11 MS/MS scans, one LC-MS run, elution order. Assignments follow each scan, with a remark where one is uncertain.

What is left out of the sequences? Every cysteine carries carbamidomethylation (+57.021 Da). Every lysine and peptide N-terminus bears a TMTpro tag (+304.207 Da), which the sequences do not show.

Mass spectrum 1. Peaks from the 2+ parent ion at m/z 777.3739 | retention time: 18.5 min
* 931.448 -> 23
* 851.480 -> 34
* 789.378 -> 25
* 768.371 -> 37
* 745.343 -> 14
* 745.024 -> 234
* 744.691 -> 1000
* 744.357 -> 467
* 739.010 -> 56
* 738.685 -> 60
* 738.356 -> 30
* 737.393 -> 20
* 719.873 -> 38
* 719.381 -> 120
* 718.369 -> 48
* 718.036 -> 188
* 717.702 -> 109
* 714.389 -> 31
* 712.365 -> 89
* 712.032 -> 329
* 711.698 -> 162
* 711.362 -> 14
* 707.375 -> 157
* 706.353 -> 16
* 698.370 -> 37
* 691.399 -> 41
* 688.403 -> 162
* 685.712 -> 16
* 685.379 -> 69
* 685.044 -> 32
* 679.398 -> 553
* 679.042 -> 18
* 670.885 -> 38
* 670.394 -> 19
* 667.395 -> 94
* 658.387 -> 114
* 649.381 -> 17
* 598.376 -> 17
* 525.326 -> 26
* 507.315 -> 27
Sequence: RHS[Phospho]PS[Phospho]PRPR (0.90)
Theoretical neutral mass: 1552.7350 Da; Error: -1.1 ppm; Share of listed intensity explained: 6%; Bond coverage: 3 of 8
Matched peaks:
y4-H2O 507.315
y4 525.326
b2 598.376
b3-H3PO4 667.395
y6-H3PO4 691.399
prec-H2O 2+ 768.371
y6 789.378
b5-H3PO4 931.448

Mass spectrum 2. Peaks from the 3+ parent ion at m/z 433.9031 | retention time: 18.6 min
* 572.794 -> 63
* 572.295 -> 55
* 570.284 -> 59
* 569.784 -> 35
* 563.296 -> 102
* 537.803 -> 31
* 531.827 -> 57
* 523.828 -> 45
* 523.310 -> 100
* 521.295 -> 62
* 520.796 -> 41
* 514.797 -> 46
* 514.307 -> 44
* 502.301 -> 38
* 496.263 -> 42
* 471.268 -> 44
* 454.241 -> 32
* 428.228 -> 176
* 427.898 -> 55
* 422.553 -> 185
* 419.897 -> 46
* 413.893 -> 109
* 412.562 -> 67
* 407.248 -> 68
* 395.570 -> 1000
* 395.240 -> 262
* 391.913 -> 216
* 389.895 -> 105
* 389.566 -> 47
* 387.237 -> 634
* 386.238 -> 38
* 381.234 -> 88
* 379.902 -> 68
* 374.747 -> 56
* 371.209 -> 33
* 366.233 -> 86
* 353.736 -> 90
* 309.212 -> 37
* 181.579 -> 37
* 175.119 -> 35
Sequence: RRNS[Phospho]INR (0.90)
Theoretical neutral mass: 1298.6893 Da; Error: -1.4 ppm; Share of listed intensity explained: 14%; Bond coverage: 3 of 6
Matched peaks:
y1 175.119
b2 2+ 309.212
b3 2+ 366.233
y6-H3PO4 2+ 371.209
prec-H2O 3+ 427.898
prec-NH3 3+ 428.228
y4-H3PO4 471.268
b6-H3PO4 2+ 514.307
b6 2+ 563.296

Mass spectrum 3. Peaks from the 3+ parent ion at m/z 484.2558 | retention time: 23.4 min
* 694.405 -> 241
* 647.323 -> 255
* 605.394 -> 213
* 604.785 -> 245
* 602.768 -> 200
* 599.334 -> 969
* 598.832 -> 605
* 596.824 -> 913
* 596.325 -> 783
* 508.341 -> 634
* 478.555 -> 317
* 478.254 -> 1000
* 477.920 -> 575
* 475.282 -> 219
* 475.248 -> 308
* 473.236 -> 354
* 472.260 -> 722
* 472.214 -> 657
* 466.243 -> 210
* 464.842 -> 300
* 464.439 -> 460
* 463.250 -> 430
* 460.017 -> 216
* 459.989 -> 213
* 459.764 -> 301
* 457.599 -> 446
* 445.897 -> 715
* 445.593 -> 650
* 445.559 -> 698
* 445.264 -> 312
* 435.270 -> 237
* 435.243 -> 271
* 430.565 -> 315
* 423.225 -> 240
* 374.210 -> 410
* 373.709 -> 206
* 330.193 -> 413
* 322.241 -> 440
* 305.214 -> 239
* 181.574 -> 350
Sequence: RES[Phospho]GEGK (0.90)
Theoretical neutral mass: 1449.7474 Da; Error: -1.3 ppm; Share of listed intensity explained: 20%; Bond coverage: 2 of 6
Matched peaks:
intact tag 305.214
b3-H3PO4 2+ 330.193
b5-H3PO4 2+ 423.225
b5 2+ 472.214
prec-H2O 3+ 478.254
y2 508.341
y4 694.405

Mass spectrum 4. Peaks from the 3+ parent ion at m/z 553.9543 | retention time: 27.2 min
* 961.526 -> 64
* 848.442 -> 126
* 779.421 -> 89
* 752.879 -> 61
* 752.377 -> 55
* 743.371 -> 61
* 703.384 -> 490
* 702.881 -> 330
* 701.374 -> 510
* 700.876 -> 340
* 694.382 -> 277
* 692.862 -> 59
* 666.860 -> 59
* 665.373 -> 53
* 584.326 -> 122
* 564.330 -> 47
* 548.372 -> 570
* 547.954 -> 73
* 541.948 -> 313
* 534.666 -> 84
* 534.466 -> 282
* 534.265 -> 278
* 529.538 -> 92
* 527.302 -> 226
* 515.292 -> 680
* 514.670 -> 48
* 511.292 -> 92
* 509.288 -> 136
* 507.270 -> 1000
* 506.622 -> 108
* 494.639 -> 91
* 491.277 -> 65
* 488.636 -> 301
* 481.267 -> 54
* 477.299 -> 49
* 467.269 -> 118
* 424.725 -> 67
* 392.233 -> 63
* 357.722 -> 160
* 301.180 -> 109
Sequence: TASTNS[Phospho]IAQARR (0.99)
Theoretical neutral mass: 1658.8426 Da; Error: -0.9 ppm; Share of listed intensity explained: 17%; Bond coverage: 7 of 11
Matched peaks:
y5 2+ 301.180
y6 2+ 357.722
y7-H3PO4 2+ 392.233
b2 477.299
prec-H2O 3+ 547.954
b3 564.330
y5-NH3 584.326
b4 665.373
b11-H3PO4 2+ 694.382
b11 2+ 743.371
b5 779.421
b6-H3PO4 848.442
b7-H3PO4 961.526

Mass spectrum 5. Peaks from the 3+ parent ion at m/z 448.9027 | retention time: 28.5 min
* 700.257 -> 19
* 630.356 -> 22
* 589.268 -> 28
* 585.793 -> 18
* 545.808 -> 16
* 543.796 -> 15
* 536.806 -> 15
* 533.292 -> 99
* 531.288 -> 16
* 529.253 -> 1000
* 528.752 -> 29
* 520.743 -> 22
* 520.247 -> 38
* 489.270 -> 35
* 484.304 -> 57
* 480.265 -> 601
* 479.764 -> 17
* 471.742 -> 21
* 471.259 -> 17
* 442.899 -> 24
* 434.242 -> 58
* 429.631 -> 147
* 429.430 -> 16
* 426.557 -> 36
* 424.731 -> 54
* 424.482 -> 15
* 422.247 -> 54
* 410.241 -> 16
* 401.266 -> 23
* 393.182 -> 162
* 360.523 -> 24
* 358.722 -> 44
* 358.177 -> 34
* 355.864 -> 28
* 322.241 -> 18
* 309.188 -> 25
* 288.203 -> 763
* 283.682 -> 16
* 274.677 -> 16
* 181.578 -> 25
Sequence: SRS[Phospho]VQDLR (0.85) or S[Phospho]RSVQDLR (0.10)
The peaks do not settle the modification site.
Theoretical neutral mass: 1343.6883 Da; Error: -1.5 ppm; Share of listed intensity explained: 72%; Bond coverage: 6 of 7
Matched peaks for the leading candidate:
b2 2+ 274.677
y2 288.203
b3-H3PO4 2+ 309.188
b3 2+ 358.177
b4-H3PO4 2+ 358.722
prec-H2O 3+ 442.899
b5 2+ 471.742
b6-H3PO4 2+ 480.265
b6-H2O 2+ 520.247
b6-NH3 2+ 520.743
b6 2+ 529.253
y4 531.288
b7-H3PO4 2+ 536.806
b7 2+ 585.793
y5 630.356

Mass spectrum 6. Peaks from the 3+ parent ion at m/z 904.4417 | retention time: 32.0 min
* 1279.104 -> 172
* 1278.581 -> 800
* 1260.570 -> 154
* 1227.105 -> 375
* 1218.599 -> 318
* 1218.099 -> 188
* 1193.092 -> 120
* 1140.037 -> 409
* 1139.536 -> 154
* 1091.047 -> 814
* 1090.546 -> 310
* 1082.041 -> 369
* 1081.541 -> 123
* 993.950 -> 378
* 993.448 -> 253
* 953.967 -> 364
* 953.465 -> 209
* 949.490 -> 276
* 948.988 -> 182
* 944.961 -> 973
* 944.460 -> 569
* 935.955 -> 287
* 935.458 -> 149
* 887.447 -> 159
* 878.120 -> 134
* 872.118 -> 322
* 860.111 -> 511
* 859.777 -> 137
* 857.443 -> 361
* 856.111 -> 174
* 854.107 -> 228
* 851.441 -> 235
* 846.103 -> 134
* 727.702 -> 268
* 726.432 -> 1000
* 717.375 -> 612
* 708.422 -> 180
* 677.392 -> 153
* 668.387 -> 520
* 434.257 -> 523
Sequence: EPGEGGGTSSDRRLS[Phospho]DSSTK (0.40) or EPGEGGGTSS[Phospho]DRRLSDSSTK (0.10) or EPGEGGGTS[Phospho]SDRRLSDSSTK (0.05)
The peaks do not settle the modification site.
Matched peaks for the leading candidate:
b1 434.257
y9-H3PO4 2+ 668.387
y4-H2O 708.422
b4 717.375
y4 726.432
b16-H3PO4 2+ 944.460
b16-H3PO4 2+ M+1 944.961
y16-H3PO4 2+ 948.988
y16-H3PO4 2+ M+1 949.490
b16 2+ 993.448
b16 2+ M+1 993.950
y19-H3PO4 2+ 1090.546
y19 2+ 1139.536
y19 2+ M+1 1140.037
b11-H2O 1260.570
b11 1278.581

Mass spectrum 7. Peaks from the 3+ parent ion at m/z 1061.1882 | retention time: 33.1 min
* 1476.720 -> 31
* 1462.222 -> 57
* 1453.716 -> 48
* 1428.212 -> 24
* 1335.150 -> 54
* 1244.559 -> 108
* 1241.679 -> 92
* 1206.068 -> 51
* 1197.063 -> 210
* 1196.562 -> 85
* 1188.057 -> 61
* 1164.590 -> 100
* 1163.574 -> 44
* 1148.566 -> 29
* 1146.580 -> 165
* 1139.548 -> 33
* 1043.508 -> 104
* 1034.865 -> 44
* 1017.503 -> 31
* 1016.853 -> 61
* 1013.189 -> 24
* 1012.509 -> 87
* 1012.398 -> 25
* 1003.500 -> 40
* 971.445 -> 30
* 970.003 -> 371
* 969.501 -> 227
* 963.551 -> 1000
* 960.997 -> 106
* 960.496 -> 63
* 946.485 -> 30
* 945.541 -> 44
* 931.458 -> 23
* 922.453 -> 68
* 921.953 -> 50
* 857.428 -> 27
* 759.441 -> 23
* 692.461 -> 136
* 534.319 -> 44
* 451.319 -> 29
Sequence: RTQSS[Phospho]GQDGRPQEEPHAEDLQK (0.65) or RTQS[Phospho]SGQDGRPQEEPHAEDLQK (0.15) or RT[Phospho]QSSGQDGRPQEEPHAEDLQK (0.10)
The peaks do not settle the modification site.
Matched peaks for the leading candidate:
y1 451.319
y3 692.461
b4-H2O 759.441
b13-H3PO4 2+ 857.428
b14-H3PO4 2+ 921.953
b14-H3PO4 2+ M+1 922.453
y14-H2O 2+ 960.496
y14-NH3 2+ 960.997
y14 2+ 969.501
y14 2+ M+1 970.003
b8-H3PO4 1146.580
b19-H3PO4 2+ 1196.562
b19-H3PO4 2+ M+1 1197.063
y8 1241.679
b8 1244.559

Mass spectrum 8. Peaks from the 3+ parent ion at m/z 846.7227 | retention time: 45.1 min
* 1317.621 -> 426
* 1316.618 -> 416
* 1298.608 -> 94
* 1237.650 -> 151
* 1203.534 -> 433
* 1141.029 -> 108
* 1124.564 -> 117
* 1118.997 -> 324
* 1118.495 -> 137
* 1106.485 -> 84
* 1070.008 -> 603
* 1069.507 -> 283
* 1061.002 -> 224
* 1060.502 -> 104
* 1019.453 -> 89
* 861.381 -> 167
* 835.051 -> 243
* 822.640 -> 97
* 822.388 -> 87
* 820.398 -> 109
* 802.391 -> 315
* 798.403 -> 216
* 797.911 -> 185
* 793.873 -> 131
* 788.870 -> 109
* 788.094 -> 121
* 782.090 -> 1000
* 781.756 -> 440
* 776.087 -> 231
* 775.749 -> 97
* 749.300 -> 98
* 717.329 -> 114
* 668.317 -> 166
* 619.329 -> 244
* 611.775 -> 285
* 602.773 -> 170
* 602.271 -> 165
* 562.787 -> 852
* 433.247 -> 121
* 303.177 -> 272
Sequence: TRAYS[Phospho]GSDLPSGTGSGGGGADGAR (0.80) or T[Phospho]RAYSGSDLPSGTGSGGGGADGAR (0.05)
The peaks do not settle the modification site.
Matched peaks for the leading candidate:
y3 303.177
b5-H3PO4 2+ 433.247
b8-H3PO4 2+ 562.787
y15 2+ 602.271
b8-H2O 2+ 602.773
b8 2+ 611.775
b9-H3PO4 2+ 619.329
b9 2+ 668.317
y9 717.329
b12 2+ 788.870
y11 861.381
y13 1019.453
b21-H3PO4 2+ 1069.507
b21-H3PO4 2+ M+1 1070.008
y14 1106.485
b21 2+ 1118.495
b21 2+ M+1 1118.997
b8-H3PO4 1124.564
y15 1203.534
b9-H3PO4 1237.650
y16-H2O 1298.608
y16 1316.618
b9-H2O 1317.621

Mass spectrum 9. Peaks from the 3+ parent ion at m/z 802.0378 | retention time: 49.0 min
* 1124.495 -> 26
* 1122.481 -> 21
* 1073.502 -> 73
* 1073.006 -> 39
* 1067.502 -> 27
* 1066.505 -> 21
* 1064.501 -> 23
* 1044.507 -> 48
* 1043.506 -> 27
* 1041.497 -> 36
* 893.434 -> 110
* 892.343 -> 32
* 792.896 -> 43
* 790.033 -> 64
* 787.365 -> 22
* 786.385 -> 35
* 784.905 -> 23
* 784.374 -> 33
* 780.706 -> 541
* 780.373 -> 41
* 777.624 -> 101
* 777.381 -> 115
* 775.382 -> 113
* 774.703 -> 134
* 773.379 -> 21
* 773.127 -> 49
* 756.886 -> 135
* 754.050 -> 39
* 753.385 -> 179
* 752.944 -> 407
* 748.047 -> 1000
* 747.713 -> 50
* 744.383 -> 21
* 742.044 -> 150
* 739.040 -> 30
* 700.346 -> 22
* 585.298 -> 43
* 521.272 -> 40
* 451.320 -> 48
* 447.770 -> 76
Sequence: M[Oxidation]S[Phospho]GTDLTECDEASRK (0.85)
Theoretical neutral mass: 2403.0944 Da; Error: -1.2 ppm; Share of listed intensity explained: 26%; Bond coverage: 6 of 14
Matched peaks:
y5 2+ 447.770
y1 451.320
b2-H3PO4 521.272
y7 2+ 585.298
y9 2+ 700.346
y10 2+ 756.886
prec-CH4SO 3+ 780.706
b5 892.343
y13 2+ 893.434

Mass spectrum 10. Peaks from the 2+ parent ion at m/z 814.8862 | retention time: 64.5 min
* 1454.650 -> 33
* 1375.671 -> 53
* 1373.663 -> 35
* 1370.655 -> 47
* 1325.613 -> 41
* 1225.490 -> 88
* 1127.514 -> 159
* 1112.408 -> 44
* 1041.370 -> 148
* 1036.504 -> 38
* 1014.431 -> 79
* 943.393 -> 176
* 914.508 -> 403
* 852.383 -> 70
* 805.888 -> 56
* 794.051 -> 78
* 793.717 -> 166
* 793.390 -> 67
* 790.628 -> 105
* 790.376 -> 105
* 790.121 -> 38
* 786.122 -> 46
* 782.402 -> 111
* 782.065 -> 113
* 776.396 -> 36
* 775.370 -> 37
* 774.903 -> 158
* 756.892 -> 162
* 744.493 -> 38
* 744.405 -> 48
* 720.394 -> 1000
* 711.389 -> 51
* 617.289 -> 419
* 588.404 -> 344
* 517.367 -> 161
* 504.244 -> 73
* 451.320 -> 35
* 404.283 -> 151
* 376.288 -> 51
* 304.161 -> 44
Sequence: VLAPCS[Phospho]PSEER (0.99)
Theoretical neutral mass: 1627.7602 Da; Error: -1.4 ppm; Share of listed intensity explained: 47%; Bond coverage: 6 of 10
Matched peaks:
y2 304.161
a1 376.288
b1 404.283
b2 517.367
b3 588.404
y5 617.289
prec-H2O 2+ 805.888
b6-H3PO4 914.508
y8-H3PO4 943.393
y9-H3PO4 1014.431
y8 1041.370
y9 1112.408
y10-H3PO4 1127.514
y10 1225.490
b9 1325.613
b10 1454.650

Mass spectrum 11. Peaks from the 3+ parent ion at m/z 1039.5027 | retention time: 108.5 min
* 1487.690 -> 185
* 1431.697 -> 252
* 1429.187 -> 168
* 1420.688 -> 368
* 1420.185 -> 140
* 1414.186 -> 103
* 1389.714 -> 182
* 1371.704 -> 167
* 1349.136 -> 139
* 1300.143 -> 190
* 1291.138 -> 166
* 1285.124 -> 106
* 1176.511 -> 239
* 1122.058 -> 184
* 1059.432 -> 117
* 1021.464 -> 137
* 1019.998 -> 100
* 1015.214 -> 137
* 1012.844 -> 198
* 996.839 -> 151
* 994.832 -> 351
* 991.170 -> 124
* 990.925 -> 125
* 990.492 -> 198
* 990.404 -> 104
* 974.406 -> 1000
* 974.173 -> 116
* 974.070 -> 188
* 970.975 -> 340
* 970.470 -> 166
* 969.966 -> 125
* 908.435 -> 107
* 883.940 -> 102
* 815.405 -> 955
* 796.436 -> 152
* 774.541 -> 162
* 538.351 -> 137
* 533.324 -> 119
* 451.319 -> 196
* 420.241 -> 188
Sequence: DISSS[Phospho]LNSLADSNAREFEEESK (0.40) or DISS[Phospho]SLNSLADSNAREFEEESK (0.30) or DIS[Phospho]SSLNSLADSNAREFEEESK (0.15)
The peaks do not settle the modification site.
Matched peaks for the leading candidate:
b1 420.241
y1 451.319
b2 533.324
y2 538.351
y4 796.436
y11 2+ 815.405
y13 2+ 908.435
y17 2+ 1122.058
y21-H3PO4 2+ 1300.143
y21 2+ 1349.136
b11-H3PO4 1389.714
b11 1487.690

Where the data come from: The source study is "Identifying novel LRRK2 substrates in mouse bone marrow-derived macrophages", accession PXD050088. The biological source of the sample is Mus musculus. Conditions of this sample: material: bone marrow-derived macrophages. The digestion used trypsin. The instrument was Orbitrap Eclipse, and the fragmentation method was CID.